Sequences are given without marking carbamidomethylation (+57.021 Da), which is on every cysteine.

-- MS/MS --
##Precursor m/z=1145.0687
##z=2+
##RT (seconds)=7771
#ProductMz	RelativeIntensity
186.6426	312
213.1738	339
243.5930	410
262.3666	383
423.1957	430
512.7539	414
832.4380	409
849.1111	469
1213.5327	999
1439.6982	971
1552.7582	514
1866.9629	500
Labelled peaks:
m/z 1213.5327: y10
m/z 1439.6982: y12
m/z 1552.7582: y13
m/z 1866.9629: y16
m/z 423.1957: b4
m/z 832.4380: b8-H2O
Rank 1: LGDHLNSILLGMCEDVIYAR
Confidence: 0.60
Lower-ranked matches: nothing close
Observed mass: 2288.123 Da

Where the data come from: Organism: Homo sapiens. Conditions of this sample: material: retinal pigment epithelium, organelle-enriched fraction; clinical group: no AMD (Minnesota Grading System stage 1). Cleavage enzyme: trypsin. Instrument of acquisition: Orbitrap Fusion Lumos.